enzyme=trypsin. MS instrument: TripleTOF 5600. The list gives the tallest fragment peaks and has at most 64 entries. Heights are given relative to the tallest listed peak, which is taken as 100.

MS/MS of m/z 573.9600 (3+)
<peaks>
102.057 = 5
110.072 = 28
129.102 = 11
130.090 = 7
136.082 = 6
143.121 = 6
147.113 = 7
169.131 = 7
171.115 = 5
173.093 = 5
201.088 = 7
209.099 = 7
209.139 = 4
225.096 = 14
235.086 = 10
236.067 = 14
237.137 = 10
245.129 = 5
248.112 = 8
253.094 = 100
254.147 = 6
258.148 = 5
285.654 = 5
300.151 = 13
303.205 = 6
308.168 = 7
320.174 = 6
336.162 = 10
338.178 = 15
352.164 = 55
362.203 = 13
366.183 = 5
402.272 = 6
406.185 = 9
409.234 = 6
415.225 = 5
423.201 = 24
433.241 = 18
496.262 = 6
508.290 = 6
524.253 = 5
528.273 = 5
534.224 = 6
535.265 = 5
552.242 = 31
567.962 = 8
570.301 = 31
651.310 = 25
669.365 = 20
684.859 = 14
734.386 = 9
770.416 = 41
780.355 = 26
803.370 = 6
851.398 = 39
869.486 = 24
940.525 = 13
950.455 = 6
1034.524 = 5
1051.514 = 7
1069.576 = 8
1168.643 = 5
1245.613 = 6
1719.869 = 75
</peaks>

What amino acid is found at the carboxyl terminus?
Lysine, symbol K.

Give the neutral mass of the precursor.
1718.858 Da, where the mass equals 3 times (m/z − 1.00728).

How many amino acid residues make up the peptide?
Length: 16 residues.

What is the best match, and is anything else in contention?
DHVAEVEAVTVHASQK - firm, 99%

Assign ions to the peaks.
b2 253.094; parent 1719.869; b3 352.164; y7 770.416; b8 851.398; y5 570.301; b5 552.242; immonium H 110.072; b7 780.355; b6 651.310; y8 869.486; b4 423.201; y6 669.365; y4 433.241; a2 225.096; y13++ 684.859; y3 362.203; y9 940.525; y1-H2O 129.102; b2-H2O 235.086; internal HV 237.137; y14++ 734.386; parent-H2O+++ 567.962; y10 1069.576; internal AE 201.088; y1 147.113; b10 1051.514; b5-H2O 534.224; b9 950.455; y11 1168.643; immonium E 102.057; y3-NH3++ 173.093; y2-NH3 258.148; y5++ 285.654; y4-H2O 415.225; internal HV-CO 209.139

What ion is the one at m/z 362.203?
That peak, m/z 362.203, is y3: the last 3 residues (SQK), charge 1+.

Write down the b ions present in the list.
b2, b3, b4, b5, b6, b7, b8, b9 and b10.

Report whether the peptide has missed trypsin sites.
None present.